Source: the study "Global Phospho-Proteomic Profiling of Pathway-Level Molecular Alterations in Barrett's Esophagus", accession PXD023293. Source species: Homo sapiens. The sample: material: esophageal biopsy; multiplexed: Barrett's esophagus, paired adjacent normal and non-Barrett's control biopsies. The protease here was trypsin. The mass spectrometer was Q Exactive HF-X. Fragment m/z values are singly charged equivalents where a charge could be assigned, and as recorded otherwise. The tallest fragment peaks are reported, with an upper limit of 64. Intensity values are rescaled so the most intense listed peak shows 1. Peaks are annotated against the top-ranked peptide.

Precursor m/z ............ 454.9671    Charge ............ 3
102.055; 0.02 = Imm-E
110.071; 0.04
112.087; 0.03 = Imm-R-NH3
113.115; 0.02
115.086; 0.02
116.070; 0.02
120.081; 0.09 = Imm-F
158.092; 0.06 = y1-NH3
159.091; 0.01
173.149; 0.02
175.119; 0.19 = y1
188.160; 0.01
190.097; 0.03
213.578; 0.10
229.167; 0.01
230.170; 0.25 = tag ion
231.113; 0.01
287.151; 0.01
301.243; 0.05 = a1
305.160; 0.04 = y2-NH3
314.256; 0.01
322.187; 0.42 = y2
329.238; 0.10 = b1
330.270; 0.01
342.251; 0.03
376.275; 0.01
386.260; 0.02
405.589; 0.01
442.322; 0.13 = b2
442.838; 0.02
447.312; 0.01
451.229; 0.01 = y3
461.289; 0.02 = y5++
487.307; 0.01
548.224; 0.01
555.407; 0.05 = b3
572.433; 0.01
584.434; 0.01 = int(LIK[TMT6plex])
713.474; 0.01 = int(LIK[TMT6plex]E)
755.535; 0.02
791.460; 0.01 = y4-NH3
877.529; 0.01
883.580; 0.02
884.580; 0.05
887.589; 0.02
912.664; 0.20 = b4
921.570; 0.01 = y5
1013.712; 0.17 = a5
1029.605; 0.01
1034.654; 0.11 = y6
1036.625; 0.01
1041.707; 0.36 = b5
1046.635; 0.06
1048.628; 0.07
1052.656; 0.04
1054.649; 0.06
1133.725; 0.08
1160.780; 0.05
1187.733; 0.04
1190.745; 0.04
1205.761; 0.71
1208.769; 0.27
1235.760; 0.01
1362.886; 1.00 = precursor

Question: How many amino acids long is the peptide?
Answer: A total of 7 residues.

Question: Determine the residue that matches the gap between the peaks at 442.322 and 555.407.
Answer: The difference is 113.085, which corresponds to leucine or isoleucine (L/I), residue mass 113.084.

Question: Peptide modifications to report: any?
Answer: Yes, the peptide has a TMT 6/10/11-plex tag on the N-terminus and a TMT 6/10/11-plex tag on K4.

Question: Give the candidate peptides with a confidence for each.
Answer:
#1 [TMT6plex]-VLIK[TMT6plex]EFR 99%

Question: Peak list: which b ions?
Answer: b1, b2, b3, b4 and b5.

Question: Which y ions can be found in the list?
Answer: y1, y2, y3, y5 and y6.

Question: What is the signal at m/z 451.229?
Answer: The peak at m/z 451.229 belongs to y3, i.e. the last 3 residues (EFR), charge 1+.